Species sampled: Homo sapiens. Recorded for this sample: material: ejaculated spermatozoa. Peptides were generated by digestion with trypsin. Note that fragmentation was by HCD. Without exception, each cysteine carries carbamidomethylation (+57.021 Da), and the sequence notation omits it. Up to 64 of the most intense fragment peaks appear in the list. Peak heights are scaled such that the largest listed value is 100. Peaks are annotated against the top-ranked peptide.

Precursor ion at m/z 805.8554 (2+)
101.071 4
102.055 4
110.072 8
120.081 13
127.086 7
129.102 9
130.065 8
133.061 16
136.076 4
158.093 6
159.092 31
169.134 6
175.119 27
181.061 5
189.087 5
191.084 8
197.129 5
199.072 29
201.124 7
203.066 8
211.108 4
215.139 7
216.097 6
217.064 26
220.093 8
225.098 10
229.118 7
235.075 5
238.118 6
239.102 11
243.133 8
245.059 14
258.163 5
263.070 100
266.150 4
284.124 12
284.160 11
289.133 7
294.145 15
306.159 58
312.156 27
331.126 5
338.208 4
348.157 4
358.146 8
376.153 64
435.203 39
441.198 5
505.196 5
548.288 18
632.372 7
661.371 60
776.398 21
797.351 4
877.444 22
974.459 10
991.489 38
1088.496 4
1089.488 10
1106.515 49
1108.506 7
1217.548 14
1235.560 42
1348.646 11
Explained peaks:
- 175.12: y1 +R
- 306.16: y2 +M
- 435.20: y3 +E
- 548.29: y4 +I
- 661.37: y5 +L
- 776.40: y6 +D
- 877.44: y7 +T
- 991.49: y8 +N
- 1106.52: y9 +D
- 1235.56: y10 +E
- 1348.65: y11 +L
- 263.07: b2 +M(ox)D
- 376.15: b3 +L
- 505.20: b4 +E
- 158.09: y1-NH3
- 289.13: y2-NH3
- 974.46: y8-NH3
- 1088.50: y9-H2O
- 1089.49: y9-NH3
- 1217.55: y10-H2O
- 199.07: b2-CH4SO
- 245.06: b2-H2O
- 312.16: b3-CH4SO
- 358.15: b3-H2O
- 441.20: b4-CH4SO
- 235.08: a2
- 348.16: a3
- 201.12: internal DL-CO
- 215.14: internal LE-CO
- 216.10: internal NT
- 229.12: internal DL
- 243.13: internal LE
- 331.13: internal DNT
- 102.06: immonium E
Potential peptides: {"M(ox)DLEDNTDLIEMR": "almost certain"}
Modified residues: oxidation on M1
Chemical formula: C64H107N17O27S2
Backbone bonds with an ion: 11 of 12
Source protein: Dynein axonemal heavy chain 17 (DNAH17, Q9UFH2)
Protein positions: 954-966
Precursor neutral mass: 1609.696 Da